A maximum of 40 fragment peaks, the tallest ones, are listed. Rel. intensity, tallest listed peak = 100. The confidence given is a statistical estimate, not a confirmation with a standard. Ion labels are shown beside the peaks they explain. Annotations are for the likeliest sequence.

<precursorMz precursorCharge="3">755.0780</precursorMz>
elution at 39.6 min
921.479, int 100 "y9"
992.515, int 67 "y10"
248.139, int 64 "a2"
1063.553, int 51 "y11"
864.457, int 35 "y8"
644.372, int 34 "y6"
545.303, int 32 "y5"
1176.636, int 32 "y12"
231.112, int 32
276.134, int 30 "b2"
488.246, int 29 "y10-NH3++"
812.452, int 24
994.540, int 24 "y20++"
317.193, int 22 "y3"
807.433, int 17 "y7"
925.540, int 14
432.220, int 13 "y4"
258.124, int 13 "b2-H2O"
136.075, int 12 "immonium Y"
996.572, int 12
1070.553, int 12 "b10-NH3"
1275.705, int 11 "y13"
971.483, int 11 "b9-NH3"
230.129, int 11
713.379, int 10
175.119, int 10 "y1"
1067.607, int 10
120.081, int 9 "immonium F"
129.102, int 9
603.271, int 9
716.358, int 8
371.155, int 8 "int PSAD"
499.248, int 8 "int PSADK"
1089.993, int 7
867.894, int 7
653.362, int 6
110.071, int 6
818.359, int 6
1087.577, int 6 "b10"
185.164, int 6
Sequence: QFPSADKTLVLAAGGYVIDAAR
Posterior probability: 99%
Runners-up: n/a
PTMs: none
Chemical formula: C102H163N27O31
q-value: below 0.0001
Species: Akkermansia muciniphila
Observed mass: 2262.212 Da
Order taken from the database: Q1-F2, P3-L9

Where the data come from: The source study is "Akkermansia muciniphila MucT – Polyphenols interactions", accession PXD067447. Sample organism: Akkermansia muciniphila ATCC BAA-835. Conditions of this sample: strain: MucT (ATCC BAA-835); material: cells; medium: basal medium; treatment: vehicle control; time: 21 h. Peptides were produced with trypsin as the protease. Peptides were fragmented with HCD and the spectra were recorded on Orbitrap Exploris 480.